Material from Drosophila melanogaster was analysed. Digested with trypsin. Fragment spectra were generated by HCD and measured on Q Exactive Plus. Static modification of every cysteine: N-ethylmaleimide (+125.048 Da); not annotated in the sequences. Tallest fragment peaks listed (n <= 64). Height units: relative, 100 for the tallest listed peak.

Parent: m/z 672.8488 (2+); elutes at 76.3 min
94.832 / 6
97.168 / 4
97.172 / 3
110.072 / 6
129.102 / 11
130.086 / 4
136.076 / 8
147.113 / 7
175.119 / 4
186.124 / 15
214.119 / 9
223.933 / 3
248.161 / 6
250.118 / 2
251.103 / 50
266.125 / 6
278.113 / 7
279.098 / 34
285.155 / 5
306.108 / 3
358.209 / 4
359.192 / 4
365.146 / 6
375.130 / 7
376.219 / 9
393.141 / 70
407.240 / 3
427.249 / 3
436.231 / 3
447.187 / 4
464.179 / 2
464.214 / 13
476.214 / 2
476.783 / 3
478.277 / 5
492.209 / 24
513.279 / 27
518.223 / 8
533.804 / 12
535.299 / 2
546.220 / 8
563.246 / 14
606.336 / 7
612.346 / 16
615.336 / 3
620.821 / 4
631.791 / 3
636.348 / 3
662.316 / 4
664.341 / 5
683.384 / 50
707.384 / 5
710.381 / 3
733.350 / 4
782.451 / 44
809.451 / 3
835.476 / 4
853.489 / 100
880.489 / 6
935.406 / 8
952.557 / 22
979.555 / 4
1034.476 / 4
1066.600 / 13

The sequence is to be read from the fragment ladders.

The neutral mass calculated from the precursor m/z 672.8488 and charge 2+ is 1343.683 Da.

y ladder from the C-terminus, baseline water + proton = 19.018:
y1 147.113: +128.095 = K
y2 248.161: +101.048 = T
y3 376.219: +128.058 = Q
y4 513.279: +137.060 = H
y5 612.346: +99.067 = V
y6 683.384: +71.038 = A
y7 782.451: +99.067 = V
y8 853.489: +71.038 = A
y9 952.557: +99.068 = V
y10 1066.600: +114.043 = N
Last y ion to MH+: 278.09 = tentatively D + Y, or F + M, or M + M(+15.99), order unknown

b fragments, read from the N-terminus, starting with one proton (1.007):
b2 279.098: +278.091 = tentatively D + Y, or F + M, or M + M(+15.99), order unknown
b3 393.141: +114.043 = N
b4 492.209: +99.068 = V
b5 563.246: +71.037 = A
b6 662.316: +99.070 = V
b7 733.350: +71.034 = A

From these steps alone: [gap 278.091]NVAVAVHQTK.

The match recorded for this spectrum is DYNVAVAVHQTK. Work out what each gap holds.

278.091: DY, 278.090 by calculation
Peptide mass: 1343.683 Da (calculated).

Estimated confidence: high, 99%
Peak labels: 853.489 [y8]; 393.141 [b3]; 683.384 [y6]; 251.103 [a2]; 782.451 [y7]; 279.098 [b2]; 513.279 [y4]; 492.209 [b4]; 952.557 [y9]; 612.346 [y5]; 186.124 [int(NV-CO)]; 563.246 [b5]; 464.214 [a4]; 1066.600 [y10]; 533.804 [y10^2]; 129.102 [y1-H2O]; 376.219 [y3]; 214.119 [int(NV)]; 136.076 [immonium Y]; 546.220 [b5-NH3]; 606.336 [y11-H2O^2]; 278.113 [int(YN)]; 375.130 [b3-H2O]; 147.113 [y1]; 266.125 [int(HQ)]; 365.146 [a3]; 248.161 [y2]; 110.072 [immonium H]; 285.155 [int(NVA)]; 664.341 [precursor-NH3^2]; 733.350 [b7]; 662.316 [b6]; 358.209 [y3-H2O]; 835.476 [y8-H2O]; 130.086 [y1-NH3]; 359.192 [y3-NH3]; 427.249 [y8^2]; 436.231 [int(AVHQ)]; 615.336 [y11^2]; 407.240 [int(VAVH)]; 476.783 [y9^2]; 250.118 [int(YN-CO)]